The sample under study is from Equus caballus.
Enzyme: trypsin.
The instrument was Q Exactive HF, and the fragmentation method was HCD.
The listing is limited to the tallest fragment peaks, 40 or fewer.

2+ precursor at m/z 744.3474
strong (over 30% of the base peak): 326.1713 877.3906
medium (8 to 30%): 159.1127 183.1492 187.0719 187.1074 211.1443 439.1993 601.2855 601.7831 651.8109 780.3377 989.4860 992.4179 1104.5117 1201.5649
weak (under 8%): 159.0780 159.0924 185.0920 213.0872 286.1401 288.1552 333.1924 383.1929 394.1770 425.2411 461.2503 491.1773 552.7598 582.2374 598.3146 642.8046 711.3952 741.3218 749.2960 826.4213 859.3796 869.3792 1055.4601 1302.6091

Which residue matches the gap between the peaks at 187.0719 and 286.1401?
The residue matching the gap of 99.0682 is valine (V), residue mass 99.0684.

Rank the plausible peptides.
GEVPIDPPTGMC(+57.02)SK
Probability: 99%

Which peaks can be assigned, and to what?
877.3906 [y8], 326.1713 [internal EVP], 183.1492 [internal PI-CO], 601.7831 [y11^2+], 992.4179 [y9], 187.0719 [b2], 780.3377 [y7], 211.1443 [internal PI], 439.1993 [y8^2+], 213.0872 [internal DP], 159.0780 [a2], 286.1401 [b3], 582.2374 [y5], 859.3796 [y8-H2O], 425.2411 [internal VPID], 383.1929 [b4], 394.1770 [y3], 185.0920 [internal DP-CO], 642.8046 [y12-NH3^2+]

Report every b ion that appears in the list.
b2, b3 and b4.

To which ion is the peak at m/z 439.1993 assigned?
Assignment for m/z 439.1993: y8^2+, i.e. the last 8 residues (PPTGMCSK), charge 2+.

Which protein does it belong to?
Beta-defensin (DEFB126, F7BFE6), residues 41 to 54.

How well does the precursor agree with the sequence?
The theoretical value, m/z 744.3471, yields a relative error of +0.4 ppm.